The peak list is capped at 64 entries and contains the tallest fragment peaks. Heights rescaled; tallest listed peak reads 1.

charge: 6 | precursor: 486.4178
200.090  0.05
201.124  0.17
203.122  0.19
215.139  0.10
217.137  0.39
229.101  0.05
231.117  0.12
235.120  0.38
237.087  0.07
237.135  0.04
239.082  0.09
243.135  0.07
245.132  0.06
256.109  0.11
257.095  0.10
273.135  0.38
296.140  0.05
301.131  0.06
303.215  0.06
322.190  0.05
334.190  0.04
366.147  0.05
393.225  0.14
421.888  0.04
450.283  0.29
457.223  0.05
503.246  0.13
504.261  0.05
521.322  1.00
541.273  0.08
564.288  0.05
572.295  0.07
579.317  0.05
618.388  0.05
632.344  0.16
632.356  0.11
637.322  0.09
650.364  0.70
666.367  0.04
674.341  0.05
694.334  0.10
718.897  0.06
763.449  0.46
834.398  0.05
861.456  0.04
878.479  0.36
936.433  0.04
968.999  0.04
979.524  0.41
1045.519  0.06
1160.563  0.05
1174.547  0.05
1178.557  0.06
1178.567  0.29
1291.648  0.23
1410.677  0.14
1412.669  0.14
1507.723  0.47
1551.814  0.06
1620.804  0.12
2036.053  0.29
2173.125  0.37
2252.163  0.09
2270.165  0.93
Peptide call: NWVMIPHVTHFDKTDITDLEAFRK
Confidence: 99%
Runners-up: -
Chemical formula: C133H201N35O37S; Theoretical neutral mass: 2912.4643 Da; Error: -0.4 ppm; Order taken from the database: N1-W2, V3-I5, T9-F11, K13-I16, R23-K24
Assignments: 201.124 is int VT, 203.122 is int VM-28, 215.139 is int IT, 217.137 is int MI-28, 231.117 is int VM, 235.120 is int PH, 237.135 is int HV, 243.135 is int LE, 245.132 is int MI, 273.135 is a2, 301.131 is b2, 303.215 is y2, 334.190 is int PHV, 450.283 is y3, 504.261 is int EAFR, 521.322 is y4, 572.295 is int PHVTH, 632.356 is y5-18, 650.364 is y5, 718.897 is y12(2+), 763.449 is y6, 861.456 is y7-17, 878.479 is y7, 968.999 is y16(2+), 979.524 is y8, 1291.648 is y11-17, 1551.814 is y13, 2036.053 is y17, 2173.125 is y18, 2252.163 is y19-18, 2270.165 is y19

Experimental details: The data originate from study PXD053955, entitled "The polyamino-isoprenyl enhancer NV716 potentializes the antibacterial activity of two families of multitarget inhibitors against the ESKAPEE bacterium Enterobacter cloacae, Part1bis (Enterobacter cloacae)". organism=Enterobacter cloacae. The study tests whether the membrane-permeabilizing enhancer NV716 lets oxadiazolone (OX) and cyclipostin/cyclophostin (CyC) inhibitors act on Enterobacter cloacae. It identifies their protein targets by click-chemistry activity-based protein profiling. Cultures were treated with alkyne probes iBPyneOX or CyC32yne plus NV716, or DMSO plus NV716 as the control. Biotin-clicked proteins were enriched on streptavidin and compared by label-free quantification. Recorded for this sample: strain: ATCC 23355; material: cell lysate; extract: streptavidin enrichment of click-labelled proteins. The digesting enzyme was trypsin. The instrument was Q Exactive Plus. These are deconvoluted peaks, so an ion of higher charge, the precursor included, can appear at its 1+ m/z.